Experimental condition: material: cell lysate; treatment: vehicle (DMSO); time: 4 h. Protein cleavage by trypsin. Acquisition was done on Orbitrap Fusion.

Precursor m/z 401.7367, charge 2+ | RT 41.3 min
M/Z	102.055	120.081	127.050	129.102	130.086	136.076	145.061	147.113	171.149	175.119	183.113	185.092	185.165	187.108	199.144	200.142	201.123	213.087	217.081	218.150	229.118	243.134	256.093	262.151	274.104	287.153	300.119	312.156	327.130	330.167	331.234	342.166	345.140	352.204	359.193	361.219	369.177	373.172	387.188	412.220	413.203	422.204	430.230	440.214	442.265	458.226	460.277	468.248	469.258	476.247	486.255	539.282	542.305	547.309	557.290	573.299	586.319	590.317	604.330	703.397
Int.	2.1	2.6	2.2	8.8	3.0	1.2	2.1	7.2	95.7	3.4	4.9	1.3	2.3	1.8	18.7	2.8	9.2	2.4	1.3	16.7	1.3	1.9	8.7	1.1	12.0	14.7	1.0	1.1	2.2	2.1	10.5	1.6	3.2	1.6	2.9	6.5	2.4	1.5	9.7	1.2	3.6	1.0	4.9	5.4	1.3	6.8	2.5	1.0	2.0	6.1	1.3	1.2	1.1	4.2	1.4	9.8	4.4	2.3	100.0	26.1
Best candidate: VVGSELAK, probability 99%
Formula: C35H63N9O12
Mass error: -1.0 ppm
Explained intensity: 77%
Cleavages seen: 7 of 7
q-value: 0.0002
Precursor neutral mass: 801.459 Da
Order not shown by the fragments: none
Matched peaks: 102.06 (Imm-E), 127.05 (int. GS-18), 129.10 (y1-18), 130.09 (y1-17), 145.06 (int. GS), 147.11 (y1), 171.15 (a2), 199.14 (b2), 201.12 (y2-17), 217.08 (int. SE), 218.15 (y2), 243.13 (int. EL), 256.09 (int. GSE-18), 274.10 (int. GSE), 312.16 (int. SEL-18), 330.17 (int. SEL), 331.23 (y3), 352.20 (y7(2+)), 373.17 (int. VGSE), 387.19 (int. GSEL), 442.27 (y4-18), 460.28 (y4), 547.31 (y5), 586.32 (y6-18), 604.33 (y6), 703.40 (y7)